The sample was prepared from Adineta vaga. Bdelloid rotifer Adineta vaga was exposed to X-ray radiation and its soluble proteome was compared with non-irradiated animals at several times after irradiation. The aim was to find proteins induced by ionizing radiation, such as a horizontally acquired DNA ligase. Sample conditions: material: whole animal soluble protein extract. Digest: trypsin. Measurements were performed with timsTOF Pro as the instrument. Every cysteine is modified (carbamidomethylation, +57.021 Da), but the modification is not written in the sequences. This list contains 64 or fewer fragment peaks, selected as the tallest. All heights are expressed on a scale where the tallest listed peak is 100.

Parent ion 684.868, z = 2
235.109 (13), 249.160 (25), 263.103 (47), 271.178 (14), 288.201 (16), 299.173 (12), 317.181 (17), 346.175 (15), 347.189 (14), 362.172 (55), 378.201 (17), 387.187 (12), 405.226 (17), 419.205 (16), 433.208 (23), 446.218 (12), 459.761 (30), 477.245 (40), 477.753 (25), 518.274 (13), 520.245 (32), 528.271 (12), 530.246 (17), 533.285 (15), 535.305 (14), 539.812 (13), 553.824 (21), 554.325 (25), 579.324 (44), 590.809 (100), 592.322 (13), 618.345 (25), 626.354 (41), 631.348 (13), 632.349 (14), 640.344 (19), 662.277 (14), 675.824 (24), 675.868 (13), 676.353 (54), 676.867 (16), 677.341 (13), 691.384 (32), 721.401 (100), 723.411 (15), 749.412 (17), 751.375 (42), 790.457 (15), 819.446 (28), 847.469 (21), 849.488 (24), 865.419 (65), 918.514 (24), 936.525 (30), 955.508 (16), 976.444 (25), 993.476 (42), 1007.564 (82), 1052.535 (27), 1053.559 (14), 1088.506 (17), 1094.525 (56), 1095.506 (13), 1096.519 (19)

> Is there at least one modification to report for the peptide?
None to report.

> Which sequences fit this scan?
- DFVASKPAHVQVA [firm]

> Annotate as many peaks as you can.
m/z 235.109: a2
m/z 263.103: b2
m/z 299.173: y3-H2O
m/z 317.181: y3
m/z 362.172: b3
m/z 405.226: internal-PAHV
m/z 433.208: b4
m/z 459.761: y9-H2O^2
m/z 477.245: b9^2
m/z 518.274: b10-NH3^2
m/z 520.245: b5
m/z 533.285: internal-PAHVQ
m/z 553.824: y11^2
m/z 554.325: y11^2 isotope
m/z 590.809: b11^2
m/z 618.345: y12-H2O^2
m/z 631.348: b12-H2O^2
m/z 632.349: internal-PAHVQV
m/z 640.344: b12^2
m/z 675.868: precursor-H2O^2
m/z 676.353: precursor-NH3^2
m/z 721.401: y7
m/z 849.488: y8
m/z 918.514: y9-H2O
m/z 936.525: y9
m/z 1007.564: y10
m/z 1052.535: b10

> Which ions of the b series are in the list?
b2, b3, b4, b5, b9, b10, b11 and b12.